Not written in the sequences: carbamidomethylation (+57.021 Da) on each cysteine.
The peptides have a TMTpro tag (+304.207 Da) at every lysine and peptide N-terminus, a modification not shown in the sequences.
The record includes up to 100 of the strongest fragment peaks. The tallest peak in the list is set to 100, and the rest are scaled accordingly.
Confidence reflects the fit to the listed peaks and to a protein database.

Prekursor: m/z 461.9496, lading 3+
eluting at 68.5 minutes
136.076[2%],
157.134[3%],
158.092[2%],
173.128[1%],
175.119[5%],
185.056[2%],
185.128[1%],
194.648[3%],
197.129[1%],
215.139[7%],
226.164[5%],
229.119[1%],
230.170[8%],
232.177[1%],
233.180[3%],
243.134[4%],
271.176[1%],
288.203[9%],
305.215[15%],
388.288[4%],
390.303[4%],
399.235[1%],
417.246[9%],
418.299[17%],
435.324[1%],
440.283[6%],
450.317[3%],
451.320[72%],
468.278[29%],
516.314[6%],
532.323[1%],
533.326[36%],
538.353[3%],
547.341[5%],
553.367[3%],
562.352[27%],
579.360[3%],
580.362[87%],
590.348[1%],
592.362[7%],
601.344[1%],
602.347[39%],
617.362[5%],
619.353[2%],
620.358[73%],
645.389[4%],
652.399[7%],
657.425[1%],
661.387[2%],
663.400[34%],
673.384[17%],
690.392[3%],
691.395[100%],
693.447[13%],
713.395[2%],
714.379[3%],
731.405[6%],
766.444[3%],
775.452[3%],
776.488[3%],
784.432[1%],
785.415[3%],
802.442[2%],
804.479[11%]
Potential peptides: {"LDSALEK": "high"}
Mods: only the fixed ones
Elemental formula: C49[13C]14H108N10[15N]4O19
Monoisotopic mass: 1382.8266 Da
Precursor mass error: +0.2 ppm
Backbone bonds with an ion: 6 of 6
Measured neutral mass: 1382.827 Da
Order not shown by the fragments: none
Peaks accounted for: 157.134 int. AL-CO, 185.128 int. AL, 215.139 int. LE-CO, 226.164 y1(2+), 243.134 int. LE, 305.215 cleaved tag, 390.303 a1, 418.299 b1, 451.320 y1, 533.326 b2, 562.352 y2-H2O, 580.362 y2, 592.362 a3, 602.347 b3-H2O, 620.358 b3, 663.400 a4, 673.384 b4-H2O, 691.395 b4, 693.447 y3, 776.488 a5, 804.479 b5

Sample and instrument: The sample was taken from Rattus norvegicus. The proteins underwent trypsin digestion. Analysis was carried out on Q Exactive HF.